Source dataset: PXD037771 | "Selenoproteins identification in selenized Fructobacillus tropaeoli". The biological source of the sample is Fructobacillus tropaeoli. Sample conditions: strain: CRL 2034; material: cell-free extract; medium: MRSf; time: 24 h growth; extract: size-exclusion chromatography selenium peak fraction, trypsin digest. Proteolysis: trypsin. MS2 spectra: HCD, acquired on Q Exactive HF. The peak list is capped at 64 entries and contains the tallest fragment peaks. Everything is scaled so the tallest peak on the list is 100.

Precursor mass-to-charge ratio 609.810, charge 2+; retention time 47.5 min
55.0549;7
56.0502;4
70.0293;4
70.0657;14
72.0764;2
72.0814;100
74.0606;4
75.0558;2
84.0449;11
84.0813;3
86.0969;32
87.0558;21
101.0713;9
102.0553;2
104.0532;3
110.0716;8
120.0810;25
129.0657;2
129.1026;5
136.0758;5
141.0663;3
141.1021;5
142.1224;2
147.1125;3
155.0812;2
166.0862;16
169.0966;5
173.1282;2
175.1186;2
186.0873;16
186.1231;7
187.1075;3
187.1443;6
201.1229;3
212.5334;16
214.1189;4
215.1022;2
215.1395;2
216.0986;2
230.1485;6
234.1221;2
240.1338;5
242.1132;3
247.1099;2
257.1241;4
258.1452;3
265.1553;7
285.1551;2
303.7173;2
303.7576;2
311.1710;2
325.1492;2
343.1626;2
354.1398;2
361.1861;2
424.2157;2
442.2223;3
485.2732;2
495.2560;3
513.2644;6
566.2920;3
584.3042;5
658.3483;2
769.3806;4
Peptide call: APGSTVAGQANVF
Estimated probability: 0.85
Alternative assignments: other 0.15
Mods: none
Elemental formula: C53H83N15O18
Intensity explained: 65%
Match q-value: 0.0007
Source protein: Phosphate acetyltransferase (FTRO_0012470, A0A3F3H7Z1)
Location: 255-267
Taxon: Fructobacillus tropaeoli
Residues whose order the peaks leave open: A1-P2, G3-V6, G8-Q9, A10-N11
Peak identities: 72.08 V immonium, 120.08 F immonium, 87.06 N immonium, 166.09 y1, 186.09 GQ internal, 70.07 P immonium, 84.04 Q-NH3 immonium, 101.07 Q immonium, 265.16 y2, 186.12 NV-CO internal, 513.26 b6, 584.30 b7, 169.10 b2, 141.10 a2, 214.12 NV internal, 74.06 T immonium, 769.38 b9, 257.12 AGQ internal, 495.26 b6-H2O, 242.11 PGS internal, 566.29 b7-H2O, 201.12 TV internal, 129.07 AG internal, 155.08 PG internal, 485.27 a6, 173.13 TV-CO internal, 361.19 y3-H2O, 285.16 ANV internal, 343.16 PGST internal